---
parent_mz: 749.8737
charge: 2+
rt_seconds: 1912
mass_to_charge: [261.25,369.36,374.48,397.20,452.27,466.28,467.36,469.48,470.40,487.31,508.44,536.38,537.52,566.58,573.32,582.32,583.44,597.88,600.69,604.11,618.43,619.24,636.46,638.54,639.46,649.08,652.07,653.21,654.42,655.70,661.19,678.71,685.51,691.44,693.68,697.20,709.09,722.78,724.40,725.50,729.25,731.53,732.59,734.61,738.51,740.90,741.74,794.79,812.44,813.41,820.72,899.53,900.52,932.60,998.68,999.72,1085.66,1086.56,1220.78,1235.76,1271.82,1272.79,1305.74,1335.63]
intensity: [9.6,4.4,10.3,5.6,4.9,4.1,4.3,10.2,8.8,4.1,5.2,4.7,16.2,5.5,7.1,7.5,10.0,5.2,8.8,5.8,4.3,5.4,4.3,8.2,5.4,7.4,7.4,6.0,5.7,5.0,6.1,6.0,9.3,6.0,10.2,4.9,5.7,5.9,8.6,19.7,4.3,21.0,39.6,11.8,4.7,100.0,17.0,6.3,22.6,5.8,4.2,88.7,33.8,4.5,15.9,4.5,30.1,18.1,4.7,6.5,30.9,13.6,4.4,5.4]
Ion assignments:
261.25,y2+
374.48,y3+
397.20,b4-NH3+
537.52,y4+
582.32,b6-H2O+
583.44,b6-NH3+
600.69,b6+
636.46,y12++
638.54,y5+
693.68,y13++
725.50,y6+
740.90,parent-H2O++
812.44,y7+
813.41,y7+ M+1
899.53,y8+
900.52,y8+ M+1
998.68,y9+
999.72,y9+ M+1
1085.66,y10+
1086.56,y10+ M+1
1220.78,b12-H2O+
1271.82,y12+
1272.79,y12+ M+1
1335.63,b13-NH3+
Ranked matches:
  INGESVSSSTYLNK	confident
Mods: none
Molecular formula: C63H103N17O25
Theoretical neutral mass: 1497.7311 Da
Explained intensity: 62%
Backbone bonds with an ion: 11 of 13
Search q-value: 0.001
Protein: Structural maintenance of chromosomes protein (SMC1, Q9VCD8)
Organism: Drosophila melanogaster

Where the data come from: The sample was sourced from Drosophila melanogaster. Sample details: material: embryo nuclear extract; time: 12 to 24 h embryos; treatment: bait Jarid2; genotype: BioTAP-tagged transgenic line; method: BioTAP-XL affinity purification. Digestion: trypsin. Fragmentation | CID. Fragment tolerance: 0.5 m/z.